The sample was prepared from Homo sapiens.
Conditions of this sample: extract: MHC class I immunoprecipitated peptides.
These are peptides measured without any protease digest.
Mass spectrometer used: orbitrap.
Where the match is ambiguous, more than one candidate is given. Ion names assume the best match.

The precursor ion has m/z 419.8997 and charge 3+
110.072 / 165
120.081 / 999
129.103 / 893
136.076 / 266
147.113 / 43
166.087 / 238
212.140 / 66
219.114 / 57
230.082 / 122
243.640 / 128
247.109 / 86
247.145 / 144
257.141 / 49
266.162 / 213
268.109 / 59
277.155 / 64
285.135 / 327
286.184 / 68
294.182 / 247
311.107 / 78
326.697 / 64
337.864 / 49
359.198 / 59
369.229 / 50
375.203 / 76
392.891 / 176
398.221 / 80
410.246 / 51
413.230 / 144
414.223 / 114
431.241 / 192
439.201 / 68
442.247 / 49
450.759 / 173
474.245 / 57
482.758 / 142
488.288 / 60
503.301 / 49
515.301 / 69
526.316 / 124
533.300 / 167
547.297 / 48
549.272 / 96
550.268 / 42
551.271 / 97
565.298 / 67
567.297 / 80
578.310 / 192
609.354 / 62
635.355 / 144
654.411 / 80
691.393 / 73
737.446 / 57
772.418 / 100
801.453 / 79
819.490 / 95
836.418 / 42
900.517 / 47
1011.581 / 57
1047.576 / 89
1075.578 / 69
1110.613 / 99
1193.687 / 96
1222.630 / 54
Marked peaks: immonium F (120.081), immonium Y (136.076), y2 (294.182), y1 (166.087), y4 (578.310), y3 (431.241), y8-CH4SO^2 (533.300), immonium H (110.072), y3-H2O (413.230), b7^2 (482.758), KIFH internal (526.316), y6 (819.490), IFH internal (398.221), b4 (567.297), b3-CH4SO (375.203), y5 (691.393), b8-NH3 (1075.578), b3 (439.201), y8^2 (565.298), y2-NH3 (277.155), b7-NH3^2 (474.245), y6^2 (410.246), b4-CH4SO (503.301), b7-CH4SO (900.517), b4-NH3 (550.268)
Likeliest peptide: KYM[Oxidation]KIFHKF
Probability: 0.99
Modifications: oxidation on M3; Calculated mass: 1256.6740 Da; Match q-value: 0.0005; Protein: Zinc finger protein 681 (ZNF681, Q96N22); Protein positions: 146-154